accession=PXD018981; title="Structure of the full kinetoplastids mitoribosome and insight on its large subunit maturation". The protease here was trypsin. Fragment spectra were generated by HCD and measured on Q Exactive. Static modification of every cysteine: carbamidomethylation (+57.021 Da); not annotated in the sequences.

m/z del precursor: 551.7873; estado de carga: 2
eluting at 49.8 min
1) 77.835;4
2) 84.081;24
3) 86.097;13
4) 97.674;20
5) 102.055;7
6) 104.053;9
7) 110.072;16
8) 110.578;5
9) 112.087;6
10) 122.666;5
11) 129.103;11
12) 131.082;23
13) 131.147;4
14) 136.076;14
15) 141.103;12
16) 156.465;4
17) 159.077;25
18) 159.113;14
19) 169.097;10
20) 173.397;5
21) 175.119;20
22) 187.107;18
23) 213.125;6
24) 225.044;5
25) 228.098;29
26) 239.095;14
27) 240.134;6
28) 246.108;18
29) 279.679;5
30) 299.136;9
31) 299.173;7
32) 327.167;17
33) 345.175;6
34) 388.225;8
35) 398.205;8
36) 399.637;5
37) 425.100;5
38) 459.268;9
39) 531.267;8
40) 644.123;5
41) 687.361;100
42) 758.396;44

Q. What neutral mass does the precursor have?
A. A neutral mass of 1101.560 Da follows from (m/z − 1.00728) × 2.

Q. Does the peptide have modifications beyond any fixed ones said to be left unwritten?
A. The answer is no.

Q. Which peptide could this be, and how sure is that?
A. {"SASVAPMAAAAR": "99%"}

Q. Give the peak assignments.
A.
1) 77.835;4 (unknown)
2) 84.081;24 (unknown)
3) 86.097;13 (unknown)
4) 97.674;20 (unknown)
5) 102.055;7 (unknown)
6) 104.053;9 (imm M)
7) 110.072;16 (unknown)
8) 110.578;5 (unknown)
9) 112.087;6 (imm R-NH3)
10) 122.666;5 (unknown)
11) 129.103;11 (unknown)
12) 131.082;23 (a2)
13) 131.147;4 (unknown)
14) 136.076;14 (unknown)
15) 141.103;12 (internal AP-CO)
16) 156.465;4 (unknown)
17) 159.077;25 (b2)
18) 159.113;14 (internal SV-CO)
19) 169.097;10 (internal AP)
20) 173.397;5 (unknown)
21) 175.119;20 (y1)
22) 187.107;18 (internal SV)
23) 213.125;6 (unknown)
24) 225.044;5 (unknown)
25) 228.098;29 (b3-H2O)
26) 239.095;14 (unknown)
27) 240.134;6 (unknown)
28) 246.108;18 (b3)
29) 279.679;5 (unknown)
30) 299.136;9 (unknown)
31) 299.173;7 (unknown)
32) 327.167;17 (b4-H2O)
33) 345.175;6 (b4)
34) 388.225;8 (unknown)
35) 398.205;8 (b5-H2O)
36) 399.637;5 (unknown)
37) 425.100;5 (unknown)
38) 459.268;9 (y5)
39) 531.267;8 (unknown)
40) 644.123;5 (unknown)
41) 687.361;100 (y7)
42) 758.396;44 (y8)

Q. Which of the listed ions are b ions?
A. b2, b3 and b4.